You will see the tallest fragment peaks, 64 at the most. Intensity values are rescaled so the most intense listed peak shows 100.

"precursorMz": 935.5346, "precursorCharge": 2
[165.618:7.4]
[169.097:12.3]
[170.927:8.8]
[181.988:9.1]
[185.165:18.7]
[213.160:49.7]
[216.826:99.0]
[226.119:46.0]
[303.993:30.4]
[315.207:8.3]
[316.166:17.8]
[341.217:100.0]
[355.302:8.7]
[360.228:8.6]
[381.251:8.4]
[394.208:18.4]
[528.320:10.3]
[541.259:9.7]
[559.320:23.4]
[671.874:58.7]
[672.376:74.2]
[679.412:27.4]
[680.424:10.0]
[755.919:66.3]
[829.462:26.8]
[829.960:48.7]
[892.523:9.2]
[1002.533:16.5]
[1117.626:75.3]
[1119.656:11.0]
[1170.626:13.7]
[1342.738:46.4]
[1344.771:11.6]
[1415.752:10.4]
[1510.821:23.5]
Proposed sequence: VLFPAPQPQNVPVAAPPK
Est. probability: 0.90
Theoretical neutral mass: 1869.0513 Da
Precursor error: +1.8 ppm
Bonds covered: 7 of 17
Neutral mass: 1869.055 Da
Matched peaks: 341.217 is y3, 679.412 is y7, 892.523 is y9, 1117.626 is y11, 559.320 is y11 2+, 1342.738 is y13, 671.874 is y13 2+, 1510.821 is y15, 755.919 is y15 2+, 829.462 is y16 2+, 213.160 is b2, 360.228 is b3, 528.320 is b5, 185.165 is a2, 169.097 is PA internal, 226.119 is PQ internal, 316.166 is FPA internal, 394.208 is PAPQ internal, 672.376 is y13 2+ 13C, 829.960 is y16 2+ 13C

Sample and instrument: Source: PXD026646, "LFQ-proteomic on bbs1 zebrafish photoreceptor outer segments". Species: Danio rerio. Sample conditions: material: photoreceptor outer segments (retina); genotype: bbs1 knockout; time: adult, 5 months; extract: sucrose gradient enriched outer segments. Protease used: trypsin. Instrument = Q Exactive HF; fragmentation = HCD.